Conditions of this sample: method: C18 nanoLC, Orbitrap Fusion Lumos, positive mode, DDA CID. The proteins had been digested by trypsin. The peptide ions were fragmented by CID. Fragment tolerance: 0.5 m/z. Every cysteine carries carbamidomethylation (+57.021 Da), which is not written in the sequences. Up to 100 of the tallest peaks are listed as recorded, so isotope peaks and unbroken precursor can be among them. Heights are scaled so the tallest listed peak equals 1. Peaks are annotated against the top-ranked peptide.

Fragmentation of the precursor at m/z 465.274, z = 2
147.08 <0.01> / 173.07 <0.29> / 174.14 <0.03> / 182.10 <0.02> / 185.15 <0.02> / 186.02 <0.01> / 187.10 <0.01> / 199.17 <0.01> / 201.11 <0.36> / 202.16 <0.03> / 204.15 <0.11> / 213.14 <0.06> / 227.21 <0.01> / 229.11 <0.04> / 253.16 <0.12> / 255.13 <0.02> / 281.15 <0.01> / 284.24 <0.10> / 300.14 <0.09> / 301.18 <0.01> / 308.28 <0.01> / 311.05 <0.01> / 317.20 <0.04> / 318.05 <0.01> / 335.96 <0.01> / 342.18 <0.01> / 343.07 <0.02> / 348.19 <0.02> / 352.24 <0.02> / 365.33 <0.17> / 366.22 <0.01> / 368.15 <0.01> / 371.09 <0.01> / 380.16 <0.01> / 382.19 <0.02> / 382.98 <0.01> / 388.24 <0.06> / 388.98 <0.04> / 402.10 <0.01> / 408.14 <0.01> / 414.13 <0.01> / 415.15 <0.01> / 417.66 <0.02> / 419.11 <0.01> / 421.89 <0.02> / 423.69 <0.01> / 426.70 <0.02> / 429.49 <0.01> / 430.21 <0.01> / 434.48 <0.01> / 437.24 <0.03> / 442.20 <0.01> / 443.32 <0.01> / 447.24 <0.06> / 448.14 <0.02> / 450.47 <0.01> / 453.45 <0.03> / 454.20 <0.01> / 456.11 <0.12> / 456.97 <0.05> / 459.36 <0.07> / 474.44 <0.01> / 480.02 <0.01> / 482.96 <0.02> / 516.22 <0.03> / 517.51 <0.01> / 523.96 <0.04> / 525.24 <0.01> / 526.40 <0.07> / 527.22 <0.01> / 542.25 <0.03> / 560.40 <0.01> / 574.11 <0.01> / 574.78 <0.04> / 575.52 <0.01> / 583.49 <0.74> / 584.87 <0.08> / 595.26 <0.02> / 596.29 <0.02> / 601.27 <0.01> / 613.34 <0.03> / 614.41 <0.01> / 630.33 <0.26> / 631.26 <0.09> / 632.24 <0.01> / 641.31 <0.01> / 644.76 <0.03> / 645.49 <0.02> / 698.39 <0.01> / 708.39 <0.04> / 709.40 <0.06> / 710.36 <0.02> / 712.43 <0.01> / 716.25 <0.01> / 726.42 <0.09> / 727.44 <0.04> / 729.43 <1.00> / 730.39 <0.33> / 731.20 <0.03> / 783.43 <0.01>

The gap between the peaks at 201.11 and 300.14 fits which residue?
The gap equals 99.03 and corresponds to valine (V), which has a residue mass of 99.07.

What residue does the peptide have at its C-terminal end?
Lysine, K.

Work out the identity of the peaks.
y2 = 204.15 | y3 = 317.20 | y4 = 388.24 | y5 = 516.22 | y6 = 630.33 | y7 = 729.43 | y7++ = 365.33 | b2 = 201.11 | b3 = 300.14 | b5 = 542.25 | b7 = 726.42 | b6-NH3 = 596.29 | b7-H2O = 708.39 | b7-NH3 = 709.40 | a2 = 173.07 | precursor-H2O++ = 456.11 | y6 isotope = 631.26 | b7-NH3 isotope = 710.36 | b7 isotope = 727.44 | y7 isotope = 730.39

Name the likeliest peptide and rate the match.
SIVNQALGK, high, 99%

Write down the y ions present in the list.
y2, y3, y4, y5, y6 and y7.

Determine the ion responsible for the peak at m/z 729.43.
It is y7 at m/z 729.43: the last 7 residues (VNQALGK), charge 1+.

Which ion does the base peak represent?
That peak, m/z 729.43, is y7: the last 7 residues (VNQALGK), charge 1+.